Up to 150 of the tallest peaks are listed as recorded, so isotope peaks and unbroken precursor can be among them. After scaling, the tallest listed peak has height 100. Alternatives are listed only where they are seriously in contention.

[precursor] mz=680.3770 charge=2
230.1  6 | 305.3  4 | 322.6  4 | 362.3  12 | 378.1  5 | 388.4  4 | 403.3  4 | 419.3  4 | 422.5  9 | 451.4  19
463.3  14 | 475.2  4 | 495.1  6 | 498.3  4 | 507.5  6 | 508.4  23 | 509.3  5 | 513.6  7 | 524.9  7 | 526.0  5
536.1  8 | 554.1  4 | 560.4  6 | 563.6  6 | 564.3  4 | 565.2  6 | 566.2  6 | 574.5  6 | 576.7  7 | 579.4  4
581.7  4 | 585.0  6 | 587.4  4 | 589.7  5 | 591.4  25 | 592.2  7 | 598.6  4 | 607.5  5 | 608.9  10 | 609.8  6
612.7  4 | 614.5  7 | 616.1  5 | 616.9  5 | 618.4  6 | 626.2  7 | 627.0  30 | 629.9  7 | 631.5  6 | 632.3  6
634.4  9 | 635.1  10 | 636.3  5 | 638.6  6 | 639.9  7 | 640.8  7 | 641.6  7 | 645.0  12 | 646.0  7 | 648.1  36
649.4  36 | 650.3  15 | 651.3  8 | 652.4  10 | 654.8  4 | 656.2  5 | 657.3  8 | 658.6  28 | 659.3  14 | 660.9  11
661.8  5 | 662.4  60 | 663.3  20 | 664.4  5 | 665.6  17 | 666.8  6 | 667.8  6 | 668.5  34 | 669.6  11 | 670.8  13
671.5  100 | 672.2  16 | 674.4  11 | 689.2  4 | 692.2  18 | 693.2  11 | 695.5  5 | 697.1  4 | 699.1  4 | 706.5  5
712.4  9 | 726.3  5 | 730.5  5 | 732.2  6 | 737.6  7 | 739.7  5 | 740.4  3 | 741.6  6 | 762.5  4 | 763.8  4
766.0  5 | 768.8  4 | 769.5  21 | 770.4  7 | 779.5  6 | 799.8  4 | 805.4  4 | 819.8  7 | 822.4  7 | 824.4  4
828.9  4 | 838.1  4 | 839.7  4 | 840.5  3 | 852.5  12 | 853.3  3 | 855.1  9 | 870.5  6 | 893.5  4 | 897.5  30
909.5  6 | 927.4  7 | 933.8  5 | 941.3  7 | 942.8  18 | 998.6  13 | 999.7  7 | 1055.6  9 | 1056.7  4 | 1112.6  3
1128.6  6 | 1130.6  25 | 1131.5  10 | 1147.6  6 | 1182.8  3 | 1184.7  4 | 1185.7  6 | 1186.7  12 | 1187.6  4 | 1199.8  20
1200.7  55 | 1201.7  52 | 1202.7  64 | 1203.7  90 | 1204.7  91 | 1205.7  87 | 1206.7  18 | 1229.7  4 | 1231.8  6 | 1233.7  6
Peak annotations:
451.4	y1
508.4	y2
668.5	y3
769.5	y4
897.5	y6
998.6	y7
362.3	b1
463.3	b2
591.4	b4
852.5	b6
909.5	b7
674.4	b5-H2O
671.5	parent-H2O++
509.3	y2 M+1
669.6	y3 M+1
770.4	y4 M+1
999.7	y7 M+1
Hits:
1. (+304.21)-GTGATC(+57.02)GK(+304.21) (98%)
Mods: a TMTpro tag on the N-terminus, carbamidomethylation on C6 and a TMTpro tag on K8 | Formula: C44[13C]14H100N12[15N]4O18S | Monoisotopic mass: 1358.7473 Da | Backbone bonds with an ion: 6 of 7 | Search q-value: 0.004 | Protein match: BCL-6 corepressor-like protein 1 (BCORL1, Q5H9F3) | Protein positions: 761-768

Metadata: The sample under study is from Homo sapiens. The sample: strain: HEK293A; material: cells; extract: streptavidin pulldown of biotinylated proteins; multiplexed conditions: Galphaq(Q209L)-TurboID, Galphaq(wild type)-TurboID, TurboID-CaaX control. The peptides result from digestion with trypsin. The measurements used Orbitrap Fusion as the mass spectrometer and CID for fragmentation. MS2 resolution: low (0.5 m/z tolerance).